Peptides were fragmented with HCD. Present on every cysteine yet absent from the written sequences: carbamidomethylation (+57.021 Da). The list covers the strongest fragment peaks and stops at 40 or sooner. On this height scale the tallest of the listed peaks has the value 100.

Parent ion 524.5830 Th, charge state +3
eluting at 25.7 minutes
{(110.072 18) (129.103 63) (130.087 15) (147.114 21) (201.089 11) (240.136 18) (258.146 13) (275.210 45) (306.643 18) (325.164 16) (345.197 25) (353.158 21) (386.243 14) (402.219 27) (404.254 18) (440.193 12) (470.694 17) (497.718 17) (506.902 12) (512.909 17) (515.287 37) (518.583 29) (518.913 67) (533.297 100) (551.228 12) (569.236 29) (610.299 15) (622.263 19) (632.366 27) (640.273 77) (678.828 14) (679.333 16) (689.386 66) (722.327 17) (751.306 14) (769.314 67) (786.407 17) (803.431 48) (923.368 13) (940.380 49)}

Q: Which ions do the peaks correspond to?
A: y1 147.114 | y2 275.210 | y3 404.254 | y4 533.297 | y5 632.366 | y6 689.386 | y6++ 345.197 | y7 803.431 | y7++ 402.219 | y11++ 610.299 | y12++ 678.828 | b4 353.158 | b5 440.193 | b6 569.236 | b7 640.273 | b8 769.314 | b10 940.380 | b10++ 470.694 | y1-H2O 129.103 | y1-NH3 130.087 | y3-H2O 386.243 | y4-H2O 515.287 | y4-H2O++ 258.146 | y7-NH3 786.407 | b6-H2O 551.228 | b7-H2O 622.263 | b8-H2O 751.306 | a4 325.164 | p-H2O+++ 518.583 | p-NH3+++ 518.913 | int. EA 201.089 | Imm-H 110.072 | y12++ iso1 679.333

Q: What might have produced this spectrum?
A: GSAHSEAENGVEEKK
Match probability: 99%

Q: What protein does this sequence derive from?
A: GRAM domain-containing protein 2B (GRAMD2B, Q96HH9), residues 25 to 39.

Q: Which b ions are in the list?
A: b4, b5, b6, b7, b8 and b10.

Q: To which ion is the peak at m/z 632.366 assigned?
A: The ion y5 accounts for m/z 632.366: the last 5 residues (VEEKK), charge 1+.

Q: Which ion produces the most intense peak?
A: The ion observed at m/z 533.297 is y4. It represents the last 4 residues (EEKK), charge 1+.